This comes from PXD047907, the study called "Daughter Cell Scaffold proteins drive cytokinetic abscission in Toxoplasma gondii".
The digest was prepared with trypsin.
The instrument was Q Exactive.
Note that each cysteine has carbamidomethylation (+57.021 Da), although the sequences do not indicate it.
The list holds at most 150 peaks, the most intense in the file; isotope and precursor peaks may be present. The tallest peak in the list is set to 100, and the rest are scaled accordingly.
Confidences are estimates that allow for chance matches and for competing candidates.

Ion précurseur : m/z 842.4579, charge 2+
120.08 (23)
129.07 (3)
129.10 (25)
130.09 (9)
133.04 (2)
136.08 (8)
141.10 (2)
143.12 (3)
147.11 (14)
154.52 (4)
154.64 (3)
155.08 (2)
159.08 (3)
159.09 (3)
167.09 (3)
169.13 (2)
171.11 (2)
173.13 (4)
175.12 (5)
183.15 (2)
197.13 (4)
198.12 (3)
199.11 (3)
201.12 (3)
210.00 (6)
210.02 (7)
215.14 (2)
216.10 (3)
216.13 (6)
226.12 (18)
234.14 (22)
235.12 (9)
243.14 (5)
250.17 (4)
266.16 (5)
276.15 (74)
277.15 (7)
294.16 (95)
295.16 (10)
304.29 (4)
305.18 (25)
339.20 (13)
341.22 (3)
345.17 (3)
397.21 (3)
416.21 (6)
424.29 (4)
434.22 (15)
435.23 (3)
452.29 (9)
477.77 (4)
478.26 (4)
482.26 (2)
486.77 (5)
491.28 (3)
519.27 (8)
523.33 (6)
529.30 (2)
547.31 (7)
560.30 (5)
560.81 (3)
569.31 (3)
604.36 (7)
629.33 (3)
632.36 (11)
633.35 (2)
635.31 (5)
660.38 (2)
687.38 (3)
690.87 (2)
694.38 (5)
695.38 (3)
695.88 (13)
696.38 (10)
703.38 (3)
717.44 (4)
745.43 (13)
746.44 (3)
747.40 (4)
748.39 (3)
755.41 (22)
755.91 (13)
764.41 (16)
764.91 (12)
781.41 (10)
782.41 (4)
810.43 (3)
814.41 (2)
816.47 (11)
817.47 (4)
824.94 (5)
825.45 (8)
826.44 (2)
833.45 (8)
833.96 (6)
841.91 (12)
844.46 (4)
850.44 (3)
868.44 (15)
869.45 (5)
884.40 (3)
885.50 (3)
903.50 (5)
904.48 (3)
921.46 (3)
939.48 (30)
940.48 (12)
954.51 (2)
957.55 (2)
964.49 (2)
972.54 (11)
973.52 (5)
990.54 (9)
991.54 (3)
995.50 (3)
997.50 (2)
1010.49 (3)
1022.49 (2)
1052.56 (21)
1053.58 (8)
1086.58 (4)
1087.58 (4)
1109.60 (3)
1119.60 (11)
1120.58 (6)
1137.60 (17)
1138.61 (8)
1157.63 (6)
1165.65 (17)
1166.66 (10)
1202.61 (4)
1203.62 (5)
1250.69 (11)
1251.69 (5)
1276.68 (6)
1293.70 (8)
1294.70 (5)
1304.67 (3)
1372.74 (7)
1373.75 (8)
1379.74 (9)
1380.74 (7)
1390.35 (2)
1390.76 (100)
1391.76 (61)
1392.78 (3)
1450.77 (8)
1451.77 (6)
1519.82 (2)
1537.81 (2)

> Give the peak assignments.
y1 +K	147.11
y2 +S	234.14
y3 +A	305.18
y4 +E	434.22
y5 +L	547.31
y6 +F	694.38
y7 +S	781.41
y8 +S	868.44
y9 +A	939.48
y10 +I	1052.56
y11 +L	1165.65
y12 +Q	1293.70
y13 +P	1390.76
y13 2+	695.88
y14 2+ +H	764.41
b3 +GVH	294.16
b5 +PQ	519.27
b6 +L	632.36
b7 +I	745.43
b8 +A	816.47
b9 +S	903.50
b10 +S	990.54
b11 +F	1137.60
b11 2+	569.31
b12 +L	1250.69
b13 +E	1379.74
b14 +A	1450.77
b15 +S	1537.81
y1-NH3	130.09
y2-H2O	216.13
y4-H2O	416.21
y5-H2O	529.30
y8-H2O	850.44
y9-H2O	921.46
y12-NH3	1276.68
y13-H2O	1372.74
y14-H2O 2+	755.41
b3-H2O	276.15
b9-H2O	885.50
b10-H2O	972.54
b10-NH3	973.52
b10-H2O 2+	486.77
b11-H2O	1119.60
b11-NH3	1120.58
b11-H2O 2+	560.30
a2	129.10
a3	266.16
a7	717.44
prec-H2O 2+	833.45
int AS	159.08
int PQ-CO	198.12
int LE-CO	215.14
int PQ	226.12
int HP	235.12
int LE	243.14
int PQL	339.20
int PQLI	452.29
int PQLIA	523.33
imm(F)	120.08
b3-H2O M+1	277.15
b3 M+1	295.16
y4 M+1	435.23
b11-H2O 2+ M+1	560.81
y6 M+1	695.38
y13 2+ M+1	696.38
b7 M+1	746.44
y14-H2O 2+ M+1	755.91
y14 2+ M+1	764.91
y7 M+1	782.41
b8 M+1	817.47
prec-H2O 2+ M+1	833.96
y8 M+1	869.45
y9 M+1	940.48
b10 M+1	991.54
b11 M+1	1138.61
b12 M+1	1251.69
y12 M+1	1294.70
y13-H2O M+1	1373.75
b13 M+1	1380.74
y13 M+1	1391.76
b14 M+1	1451.77

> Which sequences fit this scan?
#1 GVHPQLIASSFLEASK (0.99)

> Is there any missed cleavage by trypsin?
Missed cleavages: none.